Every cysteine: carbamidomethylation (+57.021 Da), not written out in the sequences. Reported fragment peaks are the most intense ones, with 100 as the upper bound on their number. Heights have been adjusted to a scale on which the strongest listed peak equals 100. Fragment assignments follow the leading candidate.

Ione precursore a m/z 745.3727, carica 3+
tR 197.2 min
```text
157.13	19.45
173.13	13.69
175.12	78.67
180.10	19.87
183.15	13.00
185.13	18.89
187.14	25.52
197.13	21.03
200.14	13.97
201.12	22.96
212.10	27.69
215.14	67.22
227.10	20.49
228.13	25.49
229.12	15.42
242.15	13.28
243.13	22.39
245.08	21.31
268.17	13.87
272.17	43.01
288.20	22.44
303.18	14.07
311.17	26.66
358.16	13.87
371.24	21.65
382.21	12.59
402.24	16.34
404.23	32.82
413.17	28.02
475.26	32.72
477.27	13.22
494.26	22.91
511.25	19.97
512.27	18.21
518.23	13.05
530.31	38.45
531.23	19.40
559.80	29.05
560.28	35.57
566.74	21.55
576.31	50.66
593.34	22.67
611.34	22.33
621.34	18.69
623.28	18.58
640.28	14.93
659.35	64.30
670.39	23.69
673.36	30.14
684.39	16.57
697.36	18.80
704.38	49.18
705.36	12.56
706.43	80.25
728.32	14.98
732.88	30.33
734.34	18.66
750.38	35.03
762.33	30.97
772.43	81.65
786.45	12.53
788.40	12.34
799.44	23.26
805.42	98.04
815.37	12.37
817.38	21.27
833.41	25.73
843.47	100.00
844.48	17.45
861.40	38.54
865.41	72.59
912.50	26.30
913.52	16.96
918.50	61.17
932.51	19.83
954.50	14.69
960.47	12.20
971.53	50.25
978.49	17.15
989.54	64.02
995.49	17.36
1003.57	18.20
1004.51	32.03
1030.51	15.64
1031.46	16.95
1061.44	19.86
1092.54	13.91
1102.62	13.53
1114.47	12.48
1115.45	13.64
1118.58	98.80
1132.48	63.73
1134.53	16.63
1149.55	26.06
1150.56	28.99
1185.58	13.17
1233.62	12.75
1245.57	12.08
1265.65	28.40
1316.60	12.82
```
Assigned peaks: {"y1": 175.12, "y2": 303.18, "y3": 404.23, "y4": 475.26, "y5": 576.31, "y7": 805.42, "y8": 918.50, "y9": 989.54, "y10": 1102.62, "b4": 518.23, "b7": 817.38, "b9": 1061.44, "b10": 1132.48, "b11": 1245.57, "b12": 1316.60, "y7-NH3": 788.40, "y9-H2O": 971.53, "y18-H2O^2": 978.49, "b2-CH4SO": 197.13, "b5-CH4SO": 511.25, "b10-H2O": 1114.47, "b10-NH3": 1115.45, "int(ELD)": 358.16}
Proposed peptides:
- LM[Oxidation]EQGELDEAIALTQTATQR, probability 98%
Molecular formula: C92H156N26O36S
Mass error: +3.0 ppm
Intensity explained: 26%
Backbone bonds with an ion: 12 of 19
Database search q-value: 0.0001

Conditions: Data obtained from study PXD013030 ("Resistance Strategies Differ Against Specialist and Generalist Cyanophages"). Sample details: organism: Synechococcus; treatment: uninfected. Proteolytic enzyme: trypsin. Instrument: Q Exactive; fragmentation: HCD.